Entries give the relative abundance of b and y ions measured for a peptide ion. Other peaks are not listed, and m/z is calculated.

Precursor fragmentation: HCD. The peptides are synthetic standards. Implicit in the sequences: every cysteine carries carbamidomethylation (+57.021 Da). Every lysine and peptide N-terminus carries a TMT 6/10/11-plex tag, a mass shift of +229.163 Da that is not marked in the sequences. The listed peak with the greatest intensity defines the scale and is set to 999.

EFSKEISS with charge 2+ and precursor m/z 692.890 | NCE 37
193.082:30 = y2+
359.213:390 = b1+
475.789:180 = b4++
506.281:190 = b2+
540.310:999 = b5++
593.313:130 = b3+
596.853:470 = b6++
640.369:300 = b7++
792.466:170 = y5+
879.498:200 = y6+
1026.567:330 = y7+
1079.614:50 = b5+

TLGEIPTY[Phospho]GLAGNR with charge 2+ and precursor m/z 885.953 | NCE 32
175.119:250 = y1+
289.162:70 = y2+
331.218:470 = b1+
346.183:180 = y3+
417.220:150 = y4+
444.302:380 = b2+
501.323:170 = b3+
514.732:30 = y9++
530.305:30 = y5+
587.326:80 = y6+
630.366:899 = b4+
743.450:999 = b5+
830.356:40 = y7+
941.551:40 = b7+
1028.456:869 = y9+
1141.540:240 = y10+
1184.580:20 = b8+
1241.602:40 = b9+
1270.583:20 = y11+
1327.604:210 = y12+
1354.686:60 = b10+
1425.723:40 = b11+
1440.688:120 = y13+
1596.787:60 = b13+

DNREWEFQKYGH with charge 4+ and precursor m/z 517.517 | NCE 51
156.077:999 = y1+
213.098:230 = y2+
308.174:80 = b3++
345.197:300 = b1+
372.696:70 = b4++
376.162:20 = y3+
431.243:20 = y5++
459.240:40 = b2+
465.735:40 = b5++
530.256:120 = b6++
603.791:20 = b7++
615.341:10 = b3+
667.820:20 = b8++
733.419:10 = y4+
1059.506:10 = b6+

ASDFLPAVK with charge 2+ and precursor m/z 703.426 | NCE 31
301.207:170 = b1+
376.276:300 = y1+
388.239:60 = b2+
475.344:120 = y2+
503.266:669 = b3+
546.381:40 = y3+
643.434:999 = y4+
650.335:310 = b4+
756.518:140 = y5+
763.419:739 = b5+
860.472:30 = b6+
903.586:380 = y6+
931.509:120 = b7+
1018.613:40 = y7+
1030.577:160 = b8+
1105.646:150 = y8+

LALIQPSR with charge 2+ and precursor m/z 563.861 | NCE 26
175.119:619 = y1+
343.254:569 = b1+
359.204:190 = y3+
414.291:270 = b2+
487.262:150 = y4+
527.375:370 = b3+
600.346:220 = y5+
640.460:470 = b4+
713.430:260 = y6+
768.518:999 = b5+
784.468:729 = y7+
952.603:320 = b7+

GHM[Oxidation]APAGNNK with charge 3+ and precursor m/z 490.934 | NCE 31
212.629:70 = b2++
286.147:969 = b3++
321.665:999 = b4++
370.192:190 = b5++
376.276:190 = y1+
405.710:190 = b6++
415.240:809 = y6++
424.251:370 = b2+
490.319:539 = y2+
491.242:340 = b8++
571.286:240 = b3+
604.362:170 = y3+
642.323:490 = b4+
661.383:549 = y4+
732.420:290 = y5+
829.473:440 = y6+

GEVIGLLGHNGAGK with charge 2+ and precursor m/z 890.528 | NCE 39
287.192:120 = b1+
376.276:220 = y1+
416.234:999 = b2+
433.297:380 = y2+
435.243:20 = y7++
504.334:150 = y3+
515.303:929 = b3+
561.356:430 = y4+
576.838:50 = y10++
628.387:549 = b4+
633.380:40 = y11++
638.864:50 = b11++
674.383:40 = b12++
675.399:589 = y5+
682.914:10 = y12++
685.408:819 = b5+
702.893:20 = b13++
798.492:639 = b6+
812.458:330 = y6+
869.479:589 = y7+
911.576:370 = b7+
968.598:260 = b8+
982.563:310 = y8+
1095.647:90 = y9+
1105.657:110 = b9+
1152.669:360 = y10+
1219.700:90 = b10+
1265.753:150 = y11+
1276.721:40 = b11+
1347.758:50 = b12+
1364.821:60 = y12+
1404.780:30 = b13+

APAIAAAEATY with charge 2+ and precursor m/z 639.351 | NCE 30
182.081:352 = y1+
283.129:646 = y2+
301.207:176 = b1+
354.166:59 = y3+
469.297:147 = b3+
582.381:587 = b4+
653.418:999 = b5+
724.456:911 = b6+
795.493:617 = b7+
924.535:558 = b8+
995.572:264 = b9+

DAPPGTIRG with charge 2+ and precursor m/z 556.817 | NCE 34
232.140:60 = y2+
345.197:699 = b1+
349.203:40 = y7++
416.234:539 = b2+
503.294:10 = y5+
513.287:150 = b3+
519.301:340 = b8++
600.346:110 = y6+
667.361:150 = b5+
697.399:490 = y7+
768.436:999 = y8+
881.493:70 = b7+

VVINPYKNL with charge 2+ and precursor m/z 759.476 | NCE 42
329.239:999 = b1+
428.307:879 = b2+
541.391:380 = b3+
603.403:200 = y3+
636.908:40 = b7++
655.434:430 = b4+
693.929:30 = b8++
752.487:30 = b5+
766.466:60 = y4+
863.519:460 = y5+
915.550:50 = b6+
977.562:160 = y6+
1090.646:60 = y7+
1189.714:40 = y8+

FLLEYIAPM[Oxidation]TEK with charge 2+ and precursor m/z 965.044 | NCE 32
376.276:320 = y1+
377.239:380 = b1+
490.323:460 = b2+
505.318:150 = y2+
603.407:470 = b3+
606.366:110 = y3+
732.449:719 = b4+
850.454:599 = y5+
895.513:759 = b5+
921.491:410 = y6+
1008.597:799 = b6+
1034.575:170 = y7+
1079.634:999 = b7+
1197.639:190 = y8+
1326.681:130 = y9+
1439.765:110 = y10+
1553.812:40 = b11+